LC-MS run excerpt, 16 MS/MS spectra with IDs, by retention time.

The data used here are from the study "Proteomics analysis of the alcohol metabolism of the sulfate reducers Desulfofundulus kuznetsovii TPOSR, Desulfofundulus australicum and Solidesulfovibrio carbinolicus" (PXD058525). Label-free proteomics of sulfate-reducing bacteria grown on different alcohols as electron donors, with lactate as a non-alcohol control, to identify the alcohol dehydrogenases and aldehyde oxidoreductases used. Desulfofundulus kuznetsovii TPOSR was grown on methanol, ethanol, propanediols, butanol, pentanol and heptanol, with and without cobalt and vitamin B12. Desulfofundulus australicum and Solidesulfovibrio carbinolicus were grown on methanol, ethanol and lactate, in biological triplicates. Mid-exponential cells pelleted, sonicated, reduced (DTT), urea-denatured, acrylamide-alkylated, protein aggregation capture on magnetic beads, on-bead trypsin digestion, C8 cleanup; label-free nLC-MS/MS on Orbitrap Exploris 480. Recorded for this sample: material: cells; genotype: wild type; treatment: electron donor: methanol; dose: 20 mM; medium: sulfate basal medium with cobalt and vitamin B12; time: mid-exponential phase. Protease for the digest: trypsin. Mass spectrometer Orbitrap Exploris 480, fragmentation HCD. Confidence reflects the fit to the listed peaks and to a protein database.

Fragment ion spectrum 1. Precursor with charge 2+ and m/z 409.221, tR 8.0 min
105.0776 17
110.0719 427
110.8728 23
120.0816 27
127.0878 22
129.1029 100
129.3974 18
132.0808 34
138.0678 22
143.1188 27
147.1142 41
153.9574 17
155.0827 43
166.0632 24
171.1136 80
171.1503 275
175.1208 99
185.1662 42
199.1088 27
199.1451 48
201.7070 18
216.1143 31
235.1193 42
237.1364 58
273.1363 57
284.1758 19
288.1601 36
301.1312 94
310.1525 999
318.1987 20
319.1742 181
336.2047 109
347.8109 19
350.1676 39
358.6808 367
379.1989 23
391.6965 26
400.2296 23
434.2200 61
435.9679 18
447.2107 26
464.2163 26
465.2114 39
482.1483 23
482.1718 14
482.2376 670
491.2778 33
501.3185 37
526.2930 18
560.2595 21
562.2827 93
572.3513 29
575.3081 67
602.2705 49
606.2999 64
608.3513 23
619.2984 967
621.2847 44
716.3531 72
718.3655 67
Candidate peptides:
  VVHYSGR | 0.99
Monoisotopic mass: 816.4242 Da | From protein: Sigma-54-dependent Fis family transcriptional regulator (C3Y92_03820, A0A4P6HMS9) | Location: 154-160
Assignments:
175.1208	y1
319.1742	y3
482.2376	y4
619.2984	y5
310.1525	y5++
718.3655	y6
199.1451	b2
336.2047	b3
465.2114	y4-NH3
602.2705	y5-NH3
171.1503	a2
237.1364	int. VH
273.1363	int. HY-CO
301.1312	int. HY
110.0719	immonium H

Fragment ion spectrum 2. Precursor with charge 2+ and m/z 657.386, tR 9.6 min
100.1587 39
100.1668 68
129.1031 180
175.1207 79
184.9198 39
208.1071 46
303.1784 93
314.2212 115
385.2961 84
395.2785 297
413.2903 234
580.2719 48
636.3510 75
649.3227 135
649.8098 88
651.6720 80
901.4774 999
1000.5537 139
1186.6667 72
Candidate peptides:
  KGKVPSSVVEQR | 0.90
Monoisotopic mass: 1312.7463 Da | From protein: Trigger factor (tig, A0A4P6HLQ3) | Location: 46-57
Assignments:
175.1207	y1
303.1784	y2
901.4774	y8
1000.5537	y9
314.2212	b3
413.2903	b4
395.2785	b4-H2O
385.2961	a4

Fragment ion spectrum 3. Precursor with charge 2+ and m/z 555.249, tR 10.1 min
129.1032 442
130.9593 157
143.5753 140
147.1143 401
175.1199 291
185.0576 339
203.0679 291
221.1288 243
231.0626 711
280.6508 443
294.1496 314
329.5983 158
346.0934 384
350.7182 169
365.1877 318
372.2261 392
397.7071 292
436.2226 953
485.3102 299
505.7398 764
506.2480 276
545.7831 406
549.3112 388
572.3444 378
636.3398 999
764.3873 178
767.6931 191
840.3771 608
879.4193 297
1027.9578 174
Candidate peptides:
  DDDQSIAAM[+15.9949]K | 0.99
Monoisotopic mass: 1108.4707 Da | From protein: Branched-chain amino acid ABC transporter substrate-binding protein (C3Y92_19645, A0A4P6HPU2) | Location: 144-153
Assignments:
147.1143	y1
294.1496	y2
365.1877	y3
436.2226	y4
549.3112	y5
636.3398	y6
764.3873	y7
879.4193	y8
231.0626	b2
346.0934	b3
129.1032	y1-H2O
372.2261	y4-CH4SO
485.3102	y5-CH4SO
572.3444	y6-CH4SO
203.0679	a2

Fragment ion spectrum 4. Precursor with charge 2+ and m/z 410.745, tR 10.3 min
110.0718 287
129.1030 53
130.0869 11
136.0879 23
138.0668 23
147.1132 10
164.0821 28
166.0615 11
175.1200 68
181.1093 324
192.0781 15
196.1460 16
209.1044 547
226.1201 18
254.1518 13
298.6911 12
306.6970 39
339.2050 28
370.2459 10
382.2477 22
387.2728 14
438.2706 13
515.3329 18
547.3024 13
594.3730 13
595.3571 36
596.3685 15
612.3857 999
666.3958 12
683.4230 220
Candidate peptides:
  HAPQLVR | 0.99
Monoisotopic mass: 819.4715 Da | From protein: NAD(+) diphosphatase (C3Y92_12980, A0A4P6HRM6) | Location: 281-287
Assignments:
175.1200	y1
387.2728	y3
515.3329	y4
612.3857	y5
306.6970	y5++
683.4230	y6
209.1044	b2
547.3024	b5
370.2459	y3-NH3
595.3571	y5-NH3
666.3958	y6-NH3
181.1093	a2
226.1201	int. PQ
339.2050	int. PQL
438.2706	int. PQLV
110.0718	immonium H

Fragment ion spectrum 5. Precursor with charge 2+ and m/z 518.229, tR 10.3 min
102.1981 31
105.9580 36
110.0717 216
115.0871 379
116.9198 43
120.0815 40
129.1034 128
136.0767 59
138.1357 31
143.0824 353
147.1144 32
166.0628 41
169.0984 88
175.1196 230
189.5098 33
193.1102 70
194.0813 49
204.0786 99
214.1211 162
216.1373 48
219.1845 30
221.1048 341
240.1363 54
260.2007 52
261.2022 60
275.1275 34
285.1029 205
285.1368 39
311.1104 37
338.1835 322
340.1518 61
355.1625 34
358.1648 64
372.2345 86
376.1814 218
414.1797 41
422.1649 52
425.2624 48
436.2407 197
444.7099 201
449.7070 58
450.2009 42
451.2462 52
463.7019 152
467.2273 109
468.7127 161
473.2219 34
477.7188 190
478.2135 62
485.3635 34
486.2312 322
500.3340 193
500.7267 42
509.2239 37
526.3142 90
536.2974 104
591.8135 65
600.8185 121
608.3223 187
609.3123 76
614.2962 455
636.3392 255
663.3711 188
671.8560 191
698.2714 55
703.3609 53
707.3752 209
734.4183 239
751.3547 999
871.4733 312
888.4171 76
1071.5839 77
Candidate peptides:
  M[+15.9949]HHFEYR | 0.99
Monoisotopic mass: 1034.4392 Da | From protein: Diaminopimelate decarboxylase (lysA, A0A4P6HKB5) | Location: 1-7
Assignments:
175.1196	y1
338.1835	y2
467.2273	y3
614.2962	y4
751.3547	y5
376.1814	y5++
888.4171	y6
444.7099	y6++
285.1029	b2
422.1649	b3
698.2714	b5
450.2009	y3-NH3
221.1048	b2-CH4SO
358.1648	b3-CH4SO
486.2312	precursor-CH4SO++
509.2239	precursor-H2O++
414.1797	int. HFE
110.0717	immonium H
120.0815	immonium F
136.0767	immonium Y

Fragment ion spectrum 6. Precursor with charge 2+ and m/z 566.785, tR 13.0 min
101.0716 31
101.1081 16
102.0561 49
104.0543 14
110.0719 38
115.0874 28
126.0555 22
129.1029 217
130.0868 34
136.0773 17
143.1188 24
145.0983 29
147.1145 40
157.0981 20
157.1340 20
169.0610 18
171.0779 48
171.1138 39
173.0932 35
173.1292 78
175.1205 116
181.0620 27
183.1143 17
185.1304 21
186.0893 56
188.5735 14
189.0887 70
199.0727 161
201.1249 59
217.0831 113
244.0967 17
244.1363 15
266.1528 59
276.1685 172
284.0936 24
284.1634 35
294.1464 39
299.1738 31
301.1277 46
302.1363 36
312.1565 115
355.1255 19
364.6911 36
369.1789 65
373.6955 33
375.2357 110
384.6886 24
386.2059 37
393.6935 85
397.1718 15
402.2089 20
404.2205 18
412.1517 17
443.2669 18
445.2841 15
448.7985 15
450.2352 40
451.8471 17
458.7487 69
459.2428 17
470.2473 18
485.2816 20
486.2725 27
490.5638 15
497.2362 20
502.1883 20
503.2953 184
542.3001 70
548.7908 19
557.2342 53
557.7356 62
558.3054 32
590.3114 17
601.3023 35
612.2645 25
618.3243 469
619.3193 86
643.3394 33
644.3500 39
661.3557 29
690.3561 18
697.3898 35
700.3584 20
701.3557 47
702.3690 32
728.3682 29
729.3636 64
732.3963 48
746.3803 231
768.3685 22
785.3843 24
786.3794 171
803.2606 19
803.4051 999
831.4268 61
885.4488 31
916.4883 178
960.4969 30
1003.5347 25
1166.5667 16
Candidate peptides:
  ESLGQDQVTR | 0.99
Monoisotopic mass: 1131.5520 Da | From protein: Pilus assembly protein PilM (C3Y92_17070, A0A4P6HS51) | Location: 399-408
Assignments:
175.1205	y1
276.1685	y2
375.2357	y3
503.2953	y4
618.3243	y5
746.3803	y6
373.6955	y6++
803.4051	y7
402.2089	y7++
916.4883	y8
458.7487	y8++
1003.5347	y9
217.0831	b2
485.2816	y4-H2O
486.2725	y4-NH3
601.3023	y5-NH3
728.3682	y6-H2O
729.3636	y6-NH3
364.6911	y6-H2O++
785.3843	y7-H2O
786.3794	y7-NH3
393.6935	y7-NH3++
450.2352	y8-NH3++
199.0727	b2-H2O
312.1565	b3-H2O
369.1789	b4-H2O
497.2362	b5-H2O
612.2645	b6-H2O
102.0561	a1
189.0887	a2
143.1188	int. LG-CO
171.1138	int. LG
173.1292	int. SL-CO
183.1143	int. SL-H2O
186.0893	int. GQ
201.1249	int. SL
244.0967	int. QD
299.1738	int. LGQ
386.2059	int. SLGQ
101.0716	immonium Q

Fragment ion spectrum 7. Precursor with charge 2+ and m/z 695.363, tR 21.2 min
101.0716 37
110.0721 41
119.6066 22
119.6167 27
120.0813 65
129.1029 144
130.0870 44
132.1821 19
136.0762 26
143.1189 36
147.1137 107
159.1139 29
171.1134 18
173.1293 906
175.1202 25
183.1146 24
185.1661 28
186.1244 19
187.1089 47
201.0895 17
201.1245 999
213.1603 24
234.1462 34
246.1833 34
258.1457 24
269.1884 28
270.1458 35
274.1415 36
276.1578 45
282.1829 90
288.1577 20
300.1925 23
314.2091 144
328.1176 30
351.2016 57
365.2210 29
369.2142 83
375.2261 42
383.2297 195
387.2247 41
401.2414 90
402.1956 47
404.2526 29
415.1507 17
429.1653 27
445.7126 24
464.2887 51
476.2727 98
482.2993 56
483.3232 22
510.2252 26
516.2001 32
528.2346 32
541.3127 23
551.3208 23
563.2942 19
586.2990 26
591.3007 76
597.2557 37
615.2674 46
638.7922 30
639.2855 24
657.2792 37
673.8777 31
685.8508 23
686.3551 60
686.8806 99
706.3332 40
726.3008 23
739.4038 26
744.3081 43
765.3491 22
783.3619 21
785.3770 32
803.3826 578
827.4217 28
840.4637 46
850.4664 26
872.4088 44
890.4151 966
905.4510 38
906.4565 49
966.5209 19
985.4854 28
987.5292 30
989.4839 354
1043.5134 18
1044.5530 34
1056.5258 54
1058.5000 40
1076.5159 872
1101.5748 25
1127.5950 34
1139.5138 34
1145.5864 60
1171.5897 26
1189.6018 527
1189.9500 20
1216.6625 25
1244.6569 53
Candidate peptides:
  TVISVSPDDTVEK | 0.99
Monoisotopic mass: 1388.7035 Da | From protein: CBS domain-containing protein (C3Y92_01935, A0A4P6HHV2) | Location: 85-97
Assignments:
147.1137	y1
276.1578	y2
375.2261	y3
476.2727	y4
591.3007	y5
706.3332	y6
803.3826	y7
402.1956	y7++
890.4151	y8
445.7126	y8++
989.4839	y9
1076.5159	y10
1189.6018	y11
201.1245	b2
314.2091	b3
401.2414	b4
129.1029	y1-H2O
130.0870	y1-NH3
258.1457	y2-H2O
785.3770	y7-H2O
872.4088	y8-H2O
1058.5000	y10-H2O
1171.5897	y11-H2O
586.2990	y11-H2O++
183.1146	b2-H2O
383.2297	b4-H2O
482.2993	b5-H2O
173.1293	a2
686.3551	precursor-H2O++
159.1139	int. SV-CO
185.1661	int. VI-CO
187.1089	int. SV
213.1603	int. VI
274.1415	int. SVS
282.1829	int. VIS-H2O
300.1925	int. VIS
328.1176	int. PDD
387.2247	int. ISVS
415.1507	int. SPDD
429.1653	int. PDDT
528.2346	int. PDDTV
657.2792	int. PDDTVE
Likely interfering peptide: ARLEAPTTFGTVK (2+), giving y2 246.1833, y4 404.2526, b5 541.3127, y5 551.3208, b8 840.4637, y8 850.4664, b9 987.5292, b10 1044.5530

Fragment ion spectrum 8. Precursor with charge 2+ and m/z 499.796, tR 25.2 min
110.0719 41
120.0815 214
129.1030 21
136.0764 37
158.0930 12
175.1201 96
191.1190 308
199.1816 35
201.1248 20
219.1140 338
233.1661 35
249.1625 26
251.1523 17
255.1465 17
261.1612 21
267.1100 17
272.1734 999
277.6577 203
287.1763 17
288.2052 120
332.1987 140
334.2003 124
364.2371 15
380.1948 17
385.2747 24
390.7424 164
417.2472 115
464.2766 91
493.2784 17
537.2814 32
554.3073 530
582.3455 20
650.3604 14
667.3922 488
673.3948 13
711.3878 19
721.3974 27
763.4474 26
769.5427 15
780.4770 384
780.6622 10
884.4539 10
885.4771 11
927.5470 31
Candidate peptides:
  AFLLHELR | 0.99
Monoisotopic mass: 997.5709 Da | From protein: SAM-dependent methyltransferase (C3Y92_20415, A0A4P6HVT1) | Location: 86-93
Assignments:
175.1201	y1
288.2052	y2
417.2472	y3
554.3073	y4
277.6577	y4++
667.3922	y5
334.2003	y5++
780.4770	y6
390.7424	y6++
927.5470	y7
464.2766	y7++
219.1140	b2
332.1987	b3
582.3455	b5
711.3878	b6
158.0930	y1-NH3
537.2814	y4-NH3
650.3604	y5-NH3
763.4474	y6-NH3
191.1190	a2
233.1661	int. FL-CO
251.1523	int. LH
261.1612	int. FL
267.1100	int. HE
364.2371	int. LLH
380.1948	int. LHE
493.2784	int. LLHE
110.0719	immonium H
120.0815	immonium F

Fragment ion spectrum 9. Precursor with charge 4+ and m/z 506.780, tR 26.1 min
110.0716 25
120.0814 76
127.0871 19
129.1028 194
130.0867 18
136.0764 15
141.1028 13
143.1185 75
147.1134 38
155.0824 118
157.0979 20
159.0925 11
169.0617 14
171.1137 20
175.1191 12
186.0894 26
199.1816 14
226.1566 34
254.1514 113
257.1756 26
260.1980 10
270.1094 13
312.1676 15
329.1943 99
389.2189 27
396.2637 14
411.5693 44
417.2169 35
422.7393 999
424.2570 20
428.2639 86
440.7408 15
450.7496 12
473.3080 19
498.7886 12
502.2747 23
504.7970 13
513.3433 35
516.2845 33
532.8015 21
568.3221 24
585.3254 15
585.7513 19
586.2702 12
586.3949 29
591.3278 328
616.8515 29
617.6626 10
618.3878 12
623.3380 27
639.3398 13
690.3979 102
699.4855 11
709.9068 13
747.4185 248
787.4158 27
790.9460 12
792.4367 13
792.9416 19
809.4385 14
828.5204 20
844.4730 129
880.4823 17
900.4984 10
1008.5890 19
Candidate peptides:
  GVDTAEALKMPGVHSVITAK | 0.90
Monoisotopic mass: 2023.0772 Da | From protein: Aldehyde oxidoreductase (C3Y92_17455, A0A4P6HNU9) | Location: 223-242
Assignments:
147.1134	y1
618.3878	y6
1008.5890	y10
504.7970	y10++
790.9460	y15++
623.3380	y18+++
157.0979	b2
130.0867	y1-NH3
513.3433	y5-H2O
257.1756	y5-H2O++
129.1028	a2
502.2747	precursor-H2O++++
110.0716	immonium H

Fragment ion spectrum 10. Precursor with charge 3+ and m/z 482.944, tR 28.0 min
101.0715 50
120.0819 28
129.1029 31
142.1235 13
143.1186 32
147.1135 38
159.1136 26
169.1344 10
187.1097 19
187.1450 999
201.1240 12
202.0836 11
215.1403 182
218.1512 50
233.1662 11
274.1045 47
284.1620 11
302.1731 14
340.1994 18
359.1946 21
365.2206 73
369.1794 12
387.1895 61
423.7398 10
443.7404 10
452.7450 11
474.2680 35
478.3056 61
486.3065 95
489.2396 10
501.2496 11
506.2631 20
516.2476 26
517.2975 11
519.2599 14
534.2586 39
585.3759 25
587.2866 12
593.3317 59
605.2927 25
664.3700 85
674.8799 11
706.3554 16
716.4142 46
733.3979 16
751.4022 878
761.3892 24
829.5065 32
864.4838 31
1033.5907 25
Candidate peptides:
  VSGGLGFIMVPNKK | 0.90
Monoisotopic mass: 1445.8065 Da | From protein: Peptidylprolyl isomerase (C3Y92_09950, A0A4P6I182) | Location: 183-196
Assignments:
147.1135	y1
486.3065	y4
585.3759	y5
716.4142	y6
829.5065	y7
1033.5907	y9
517.2975	y9++
187.1097	b2
129.1029	y1-H2O
159.1136	a2
120.0819	immonium F

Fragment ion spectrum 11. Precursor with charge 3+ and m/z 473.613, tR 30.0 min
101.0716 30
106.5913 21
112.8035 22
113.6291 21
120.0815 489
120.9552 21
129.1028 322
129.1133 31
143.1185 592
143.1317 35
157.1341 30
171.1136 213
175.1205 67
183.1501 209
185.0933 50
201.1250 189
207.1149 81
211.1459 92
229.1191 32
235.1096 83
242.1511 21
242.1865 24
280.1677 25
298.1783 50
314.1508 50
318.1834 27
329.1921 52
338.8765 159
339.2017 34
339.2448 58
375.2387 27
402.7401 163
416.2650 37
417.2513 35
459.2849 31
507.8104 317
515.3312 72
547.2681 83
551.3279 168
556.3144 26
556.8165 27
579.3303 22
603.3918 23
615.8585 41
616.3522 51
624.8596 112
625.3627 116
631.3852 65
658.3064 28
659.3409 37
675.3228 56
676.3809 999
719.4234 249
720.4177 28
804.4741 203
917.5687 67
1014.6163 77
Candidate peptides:
  AVFSPIKPGFSLR | 0.99
Monoisotopic mass: 1417.8082 Da | From protein: Class I SAM-dependent methyltransferase (C3Y92_01055, A0A4P6HJD0) | Location: 26-38
Assignments:
175.1205	y1
375.2387	y3
579.3303	y5
676.3809	y6
804.4741	y7
402.7401	y7++
917.5687	y8
459.2849	y8++
1014.6163	y9
507.8104	y9++
551.3279	y10++
624.8596	y11++
171.1136	b2
318.1834	b3
615.8585	y11-H2O++
616.3522	y11-NH3++
143.1185	a2
183.1501	int. PI-CO
185.0933	int. SP
201.1250	int. SL
207.1149	int. FS-CO
211.1459	int. PI
235.1096	int. FS
242.1865	int. IK
280.1677	int. SPI-H2O
298.1783	int. SPI
120.0815	immonium F
129.1133	immonium R
625.3627	y11++ iso1

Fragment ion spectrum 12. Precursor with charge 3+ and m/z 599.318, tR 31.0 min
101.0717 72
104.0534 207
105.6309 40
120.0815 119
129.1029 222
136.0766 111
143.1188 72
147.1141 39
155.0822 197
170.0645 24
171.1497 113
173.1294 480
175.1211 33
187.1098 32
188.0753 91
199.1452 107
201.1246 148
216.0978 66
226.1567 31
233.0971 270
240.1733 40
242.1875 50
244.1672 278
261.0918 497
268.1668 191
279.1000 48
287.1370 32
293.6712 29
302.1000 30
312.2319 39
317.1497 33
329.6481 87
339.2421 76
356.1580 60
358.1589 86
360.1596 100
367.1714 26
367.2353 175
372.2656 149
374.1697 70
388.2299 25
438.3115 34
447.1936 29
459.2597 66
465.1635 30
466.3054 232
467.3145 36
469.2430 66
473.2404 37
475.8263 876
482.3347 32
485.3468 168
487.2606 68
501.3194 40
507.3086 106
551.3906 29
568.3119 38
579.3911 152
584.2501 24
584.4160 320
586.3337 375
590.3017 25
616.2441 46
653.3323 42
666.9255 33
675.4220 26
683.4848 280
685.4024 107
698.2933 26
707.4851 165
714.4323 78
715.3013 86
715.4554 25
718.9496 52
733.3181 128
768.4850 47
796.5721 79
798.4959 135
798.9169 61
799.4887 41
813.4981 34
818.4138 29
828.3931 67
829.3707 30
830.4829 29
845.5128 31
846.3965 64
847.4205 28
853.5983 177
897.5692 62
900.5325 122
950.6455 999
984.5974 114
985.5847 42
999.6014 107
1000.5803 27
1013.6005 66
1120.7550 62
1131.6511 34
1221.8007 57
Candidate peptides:
  TVYDADFSVLVPGKER | 0.99
Monoisotopic mass: 1794.9152 Da | From protein: Methyltransferase domain-containing protein (C3Y92_10230, A0A4V0YQV1) | Location: 21-36
Assignments:
175.1211	y1
586.3337	y5
293.6712	y5++
685.4024	y6
798.4959	y7
897.5692	y8
984.5974	y9
1131.6511	y10
201.1246	b2
287.1370	y2-NH3
568.3119	y5-H2O
173.1294	a2
120.0815	immonium F
136.0766	immonium Y
Likely interfering peptide: MEVSQTGIPGLVVIKPK (3+), giving y1 147.1141, y2 244.1672, b2 261.0918, b3 360.1596, y3 372.2656, b4 447.1936, y4 485.3468, y5 584.4160, y6 683.4848, y7 796.5721, y8 853.5983, y9 950.6455, y11 1120.7550, y12 1221.8007

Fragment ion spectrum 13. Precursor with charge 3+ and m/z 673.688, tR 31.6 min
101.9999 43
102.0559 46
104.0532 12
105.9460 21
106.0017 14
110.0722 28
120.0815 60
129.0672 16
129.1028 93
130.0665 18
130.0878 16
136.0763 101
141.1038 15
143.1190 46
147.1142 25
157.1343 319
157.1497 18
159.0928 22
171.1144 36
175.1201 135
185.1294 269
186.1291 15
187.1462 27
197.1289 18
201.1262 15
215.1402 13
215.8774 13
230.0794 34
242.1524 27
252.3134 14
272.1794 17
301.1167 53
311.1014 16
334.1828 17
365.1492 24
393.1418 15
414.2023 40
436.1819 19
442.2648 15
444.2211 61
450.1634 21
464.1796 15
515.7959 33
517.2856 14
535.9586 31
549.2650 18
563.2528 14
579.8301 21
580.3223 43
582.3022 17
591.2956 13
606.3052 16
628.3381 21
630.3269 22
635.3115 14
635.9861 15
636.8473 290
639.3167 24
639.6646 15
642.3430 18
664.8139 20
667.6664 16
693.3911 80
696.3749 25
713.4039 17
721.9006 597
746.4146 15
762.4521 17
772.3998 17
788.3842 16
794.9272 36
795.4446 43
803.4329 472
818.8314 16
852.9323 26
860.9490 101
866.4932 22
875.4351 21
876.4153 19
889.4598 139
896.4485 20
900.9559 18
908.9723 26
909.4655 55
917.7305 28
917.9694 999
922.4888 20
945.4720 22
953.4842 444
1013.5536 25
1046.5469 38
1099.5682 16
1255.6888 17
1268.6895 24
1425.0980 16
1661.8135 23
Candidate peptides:
  LAGGDYGINQFAVLRPGDR | 0.99
Monoisotopic mass: 2018.0334 Da | From protein: Branched-chain amino acid ABC transporter substrate-binding protein (C3Y92_07870, A0A4P6HMG3) | Location: 185-203
Assignments:
175.1201	y1
444.2211	y4
713.4039	y6
442.2648	y8++
515.7959	y9++
579.8301	y10++
636.8473	y11++
693.3911	y12++
721.9006	y13++
803.4329	y14++
860.9490	y15++
889.4598	y16++
917.9694	y17++
953.4842	y18++
185.1294	b2
242.1524	b3
414.2023	b5
795.4446	y7-NH3
866.4932	y8-NH3
1013.5536	y9-NH3
628.3381	y11-NH3++
794.9272	y14-NH3++
908.9723	y17-H2O++
909.4655	y17-NH3++
157.1343	a2
129.0672	int. AG
143.1190	int. GI-CO
171.1144	int. GI
230.0794	int. GGD
301.1167	int. AGGD
393.1418	int. GGDY
120.0815	immonium F
136.0763	immonium Y

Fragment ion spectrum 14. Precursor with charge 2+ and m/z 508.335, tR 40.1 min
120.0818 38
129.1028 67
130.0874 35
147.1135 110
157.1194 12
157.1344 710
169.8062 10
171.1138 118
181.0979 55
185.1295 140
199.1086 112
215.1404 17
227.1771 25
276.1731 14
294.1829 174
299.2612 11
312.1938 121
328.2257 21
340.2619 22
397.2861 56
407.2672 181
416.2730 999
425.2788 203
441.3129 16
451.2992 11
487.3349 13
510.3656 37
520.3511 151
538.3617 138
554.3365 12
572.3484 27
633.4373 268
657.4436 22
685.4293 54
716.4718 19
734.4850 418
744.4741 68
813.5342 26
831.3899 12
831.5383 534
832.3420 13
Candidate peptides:
  AIPTLILFK | 0.99
Monoisotopic mass: 1014.6478 Da | From protein: Thioredoxin (trxA, A0A4P6HNJ5) | Location: 72-80
Assignments:
147.1135	y1
294.1829	y2
407.2672	y3
520.3511	y4
633.4373	y5
734.4850	y6
831.5383	y7
416.2730	y7++
185.1295	b2
129.1028	y1-H2O
130.0874	y1-NH3
276.1731	y2-H2O
716.4718	y6-H2O
813.5342	y7-H2O
157.1344	a2
171.1138	int. PT-CO
181.0979	int. PT-H2O
199.1086	int. PT
215.1404	int. TL
227.1771	int. LI
312.1938	int. IPT
328.2257	int. TLI
340.2619	int. LIL
425.2788	int. IPTL
441.3129	int. TLIL
538.3617	int. PTLIL
685.4293	int. PTLILF
120.0818	immonium F

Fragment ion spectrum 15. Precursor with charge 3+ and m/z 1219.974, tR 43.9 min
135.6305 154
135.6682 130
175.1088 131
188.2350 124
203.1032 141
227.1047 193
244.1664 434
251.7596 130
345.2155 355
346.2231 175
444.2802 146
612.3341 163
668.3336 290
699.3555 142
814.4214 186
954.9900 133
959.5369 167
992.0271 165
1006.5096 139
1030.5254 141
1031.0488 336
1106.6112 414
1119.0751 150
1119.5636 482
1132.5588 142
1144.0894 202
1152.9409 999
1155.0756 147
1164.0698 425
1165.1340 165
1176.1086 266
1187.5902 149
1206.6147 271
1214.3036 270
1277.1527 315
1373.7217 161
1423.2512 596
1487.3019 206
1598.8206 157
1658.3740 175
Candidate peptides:
  TTPEGSIKPFEGKPEPGDLESELLFTETALVTPK | 0.90
Monoisotopic mass: 3656.8713 Da | From protein: Adenylyl-sulfate reductase subunit beta (aprB, A0A4P6HNY9) | Location: 106-139
Assignments:
244.1664	y2
345.2155	y3
444.2802	y4
959.5369	y9
1106.6112	y10
1030.5254	y19++
203.1032	b2
814.4214	b8
1187.5902	b11
1598.8206	b15
668.3336	b7-H2O
175.1088	a2
1214.3036	precursor-NH3+++
612.3341	int. PEGSIK

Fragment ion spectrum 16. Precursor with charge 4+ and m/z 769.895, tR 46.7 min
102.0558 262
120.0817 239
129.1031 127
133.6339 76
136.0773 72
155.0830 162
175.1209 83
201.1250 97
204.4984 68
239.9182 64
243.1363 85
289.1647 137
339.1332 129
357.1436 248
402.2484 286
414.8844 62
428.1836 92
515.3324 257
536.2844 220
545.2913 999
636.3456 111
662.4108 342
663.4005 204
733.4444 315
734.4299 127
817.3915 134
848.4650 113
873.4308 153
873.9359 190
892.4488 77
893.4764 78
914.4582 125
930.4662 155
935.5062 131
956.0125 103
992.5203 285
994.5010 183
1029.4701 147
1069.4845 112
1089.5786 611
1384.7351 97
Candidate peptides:
  ATLDTHQFDKIISSMGLEPGSDAFLLNR | 0.90
Monoisotopic mass: 3075.5335 Da | From protein: histidine kinase (C3Y92_02640, A0A4P6HII0) | Location: 194-221
Assignments:
175.1209	y1
289.1647	y2
402.2484	y3
515.3324	y4
662.4108	y5
733.4444	y6
848.4650	y7
935.5062	y8
992.5203	y9
1089.5786	y10
545.2913	y10++
914.4582	b8
1029.4701	b9
873.4308	b16++
994.5010	b18++
892.4488	b25+++
536.2844	y10-H2O++
155.0830	b2-H2O
201.1250	int. IS
243.1363	int. LE
357.1436	int. PGSD
428.1836	int. PGSDA
102.0558	immonium E
120.0817	immonium F
873.9359	b16++ iso1